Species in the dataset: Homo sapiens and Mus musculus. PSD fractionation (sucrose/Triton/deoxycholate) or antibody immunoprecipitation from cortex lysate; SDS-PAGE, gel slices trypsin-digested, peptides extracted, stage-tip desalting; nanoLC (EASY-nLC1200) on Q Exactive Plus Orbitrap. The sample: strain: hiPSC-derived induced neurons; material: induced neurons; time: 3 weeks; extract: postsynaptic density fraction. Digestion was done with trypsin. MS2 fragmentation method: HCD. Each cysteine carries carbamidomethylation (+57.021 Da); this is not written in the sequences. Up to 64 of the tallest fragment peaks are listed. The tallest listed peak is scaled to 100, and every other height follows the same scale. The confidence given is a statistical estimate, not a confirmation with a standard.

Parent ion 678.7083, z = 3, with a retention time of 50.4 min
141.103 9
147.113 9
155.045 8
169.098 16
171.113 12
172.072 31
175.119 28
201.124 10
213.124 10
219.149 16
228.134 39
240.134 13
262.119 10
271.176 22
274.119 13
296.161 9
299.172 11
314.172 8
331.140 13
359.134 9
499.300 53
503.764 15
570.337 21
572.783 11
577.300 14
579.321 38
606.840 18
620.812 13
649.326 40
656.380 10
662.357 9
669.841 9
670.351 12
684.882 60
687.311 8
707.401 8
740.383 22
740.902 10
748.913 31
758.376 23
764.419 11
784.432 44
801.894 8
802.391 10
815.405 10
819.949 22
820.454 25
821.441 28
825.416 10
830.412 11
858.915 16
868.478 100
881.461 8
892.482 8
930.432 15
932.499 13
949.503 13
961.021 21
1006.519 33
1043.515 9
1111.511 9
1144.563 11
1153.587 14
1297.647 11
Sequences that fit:
  LGGAPAAQGVSPSPSAILERR [0.99]
Modifications: none
Chemical formula: C87H148N28O28
Calculated monoisotopic mass: 2033.1018 Da
Error: +0.6 ppm
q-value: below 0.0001
Measured neutral mass: 2033.103 Da
Identified fragments: 175.119 y(1), 606.840 y(11)^2+, 656.380 y(12)^2+, 684.882 y(13)^2+, 748.913 y(14)^2+, 784.432 y(15)^2+, 819.949 y(16)^2+, 868.478 y(17)^2+, 932.499 y(19)^2+, 961.021 y(20)^2+, 171.113 b(2), 228.134 b(3), 299.172 b(4), 649.326 b(8)-17, 271.176 a(4), 141.103 internal-AP-28, 169.098 internal-AP, 240.134 internal-APA, 820.454 y(16)^2+ M+1
Probably co-isolated: GNFGGSFAGSFGGAGGHAPGVAR [z=3] - 172.072 b(2), 499.300 y(5), 570.337 y(6), 764.419 y(8), 821.441 y(9), 892.482 y(10), 949.503 y(11), 1006.519 y(12), 1153.587 y(13), 1297.647 y(15)